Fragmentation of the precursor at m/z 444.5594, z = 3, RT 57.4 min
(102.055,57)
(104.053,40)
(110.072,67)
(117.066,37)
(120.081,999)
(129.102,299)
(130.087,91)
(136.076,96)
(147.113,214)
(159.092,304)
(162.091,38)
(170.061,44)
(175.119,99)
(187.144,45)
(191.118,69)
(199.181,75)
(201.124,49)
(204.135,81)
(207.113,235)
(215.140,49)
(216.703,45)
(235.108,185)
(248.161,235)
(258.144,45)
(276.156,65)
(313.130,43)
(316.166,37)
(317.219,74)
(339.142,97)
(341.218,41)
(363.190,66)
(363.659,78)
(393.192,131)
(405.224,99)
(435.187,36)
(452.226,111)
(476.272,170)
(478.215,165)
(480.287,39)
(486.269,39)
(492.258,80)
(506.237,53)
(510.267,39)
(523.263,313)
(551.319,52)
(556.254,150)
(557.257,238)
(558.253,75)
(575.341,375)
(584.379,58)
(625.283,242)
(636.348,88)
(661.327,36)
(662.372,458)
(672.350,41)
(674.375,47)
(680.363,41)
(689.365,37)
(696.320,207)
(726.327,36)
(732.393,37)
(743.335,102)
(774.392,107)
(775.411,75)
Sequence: NSHIAIAFDDTK (99%)
Calculated monoisotopic mass: 1330.6517 Da
Mass error: +3.5 ppm
Cleavages seen: 9 of 11
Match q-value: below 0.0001
Taxon: Mus musculus
Precursor neutral mass: 1330.656 Da
Fragment assignments: 147.113: y(1), 248.161: y(2), 363.190: y(3), 478.215: y(4), 625.283: y(5), 696.320: y(6), 339.142: b(3), 452.226: b(4), 523.263: b(5), 636.348: b(6), 129.102: y(1)-H2O, 130.087: y(1)-NH3, 506.237: b(5)-NH3, 110.072: imm H, 120.081: imm F

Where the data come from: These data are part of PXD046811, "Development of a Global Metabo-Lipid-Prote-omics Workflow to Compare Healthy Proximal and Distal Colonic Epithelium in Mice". The origin of the sample is Mus musculus. Recorded for this sample: genotype: wild type; health: healthy. Protease used: trypsin. Instrument: Q Exactive HF-X (fragmentation by HCD).